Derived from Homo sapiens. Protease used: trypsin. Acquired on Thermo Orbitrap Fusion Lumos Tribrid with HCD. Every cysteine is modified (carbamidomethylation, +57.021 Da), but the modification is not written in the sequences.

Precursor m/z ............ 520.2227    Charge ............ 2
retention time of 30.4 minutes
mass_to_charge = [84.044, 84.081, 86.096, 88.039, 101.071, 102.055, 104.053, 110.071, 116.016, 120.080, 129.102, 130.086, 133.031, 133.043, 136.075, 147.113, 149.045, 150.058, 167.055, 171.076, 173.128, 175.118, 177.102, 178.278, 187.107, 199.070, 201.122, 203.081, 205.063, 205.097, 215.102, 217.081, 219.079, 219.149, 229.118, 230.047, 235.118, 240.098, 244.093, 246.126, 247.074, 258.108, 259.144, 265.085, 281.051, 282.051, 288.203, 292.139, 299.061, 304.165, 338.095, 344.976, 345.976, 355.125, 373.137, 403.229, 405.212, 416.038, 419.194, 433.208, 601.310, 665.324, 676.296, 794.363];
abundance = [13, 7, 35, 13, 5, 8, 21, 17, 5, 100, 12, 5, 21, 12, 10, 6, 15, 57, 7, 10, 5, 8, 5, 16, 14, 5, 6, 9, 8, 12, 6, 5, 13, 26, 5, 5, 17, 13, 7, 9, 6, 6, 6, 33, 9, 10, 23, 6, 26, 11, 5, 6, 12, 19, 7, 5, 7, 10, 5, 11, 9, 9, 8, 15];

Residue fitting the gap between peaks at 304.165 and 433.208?
The distance between the peaks is 129.043, which fits the residue mass of glutamate (E), 129.043.

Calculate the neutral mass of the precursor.
With 1.00728 as the proton mass, (m/z − 1.00728) × 2 = 1038.431 Da.

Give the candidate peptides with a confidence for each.
1. FGVEQDVDM	99%

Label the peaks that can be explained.
84.044 is E-H2O immonium, 88.039 is D immonium, 101.071 is Q immonium, 102.055 is E immonium, 104.053 is M immonium, 120.080 is F immonium, 150.058 is y_1, 177.102 is a_2, 205.097 is b_2, 247.074 is y_2-H2O, 265.085 is y_2, 304.165 is b_3, 355.125 is internal-EQD-H2O, 373.137 is internal-EQD, 405.212 is a_4, 433.208 is b_4, 676.296 is b_6

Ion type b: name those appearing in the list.
b2, b3, b4 and b6.

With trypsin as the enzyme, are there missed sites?
None.

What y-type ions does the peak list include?
y1 and y2.